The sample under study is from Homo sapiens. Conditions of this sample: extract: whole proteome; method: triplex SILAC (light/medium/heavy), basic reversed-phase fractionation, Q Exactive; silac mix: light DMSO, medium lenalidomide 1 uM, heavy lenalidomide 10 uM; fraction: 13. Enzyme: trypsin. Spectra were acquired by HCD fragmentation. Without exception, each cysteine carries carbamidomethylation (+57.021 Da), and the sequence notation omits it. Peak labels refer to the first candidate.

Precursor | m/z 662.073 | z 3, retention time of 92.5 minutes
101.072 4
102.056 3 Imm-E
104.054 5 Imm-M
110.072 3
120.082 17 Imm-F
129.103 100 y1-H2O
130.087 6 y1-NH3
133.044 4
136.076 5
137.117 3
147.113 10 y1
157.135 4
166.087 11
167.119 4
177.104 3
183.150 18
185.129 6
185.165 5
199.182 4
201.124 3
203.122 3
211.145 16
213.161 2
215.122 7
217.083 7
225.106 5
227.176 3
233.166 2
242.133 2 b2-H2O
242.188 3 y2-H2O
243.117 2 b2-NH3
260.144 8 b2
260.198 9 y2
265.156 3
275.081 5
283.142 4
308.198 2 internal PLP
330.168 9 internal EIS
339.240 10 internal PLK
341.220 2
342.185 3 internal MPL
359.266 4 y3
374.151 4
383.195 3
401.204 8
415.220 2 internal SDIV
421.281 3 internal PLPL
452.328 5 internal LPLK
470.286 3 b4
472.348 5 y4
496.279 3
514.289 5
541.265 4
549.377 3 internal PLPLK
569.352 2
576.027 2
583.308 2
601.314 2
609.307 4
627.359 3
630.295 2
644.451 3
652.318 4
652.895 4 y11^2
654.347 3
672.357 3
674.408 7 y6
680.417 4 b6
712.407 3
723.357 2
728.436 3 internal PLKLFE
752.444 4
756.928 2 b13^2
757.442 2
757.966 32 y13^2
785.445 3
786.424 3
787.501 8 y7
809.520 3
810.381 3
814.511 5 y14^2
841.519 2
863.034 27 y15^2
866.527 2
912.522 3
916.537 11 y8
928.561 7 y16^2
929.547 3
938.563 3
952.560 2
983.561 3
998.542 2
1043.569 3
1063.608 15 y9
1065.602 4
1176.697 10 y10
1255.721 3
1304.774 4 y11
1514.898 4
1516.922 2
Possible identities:
1. KMPLPLKLFEISDIVIK: 99%
Mods: none; Chemical formula: C95H162N20O23S; Monoisotopic mass: 1983.1842 Da; Explained intensity: 58%; Protein: Phenylalanine--tRNA ligase beta subunit (FARSB, Q9NSD9); Residues: 467-483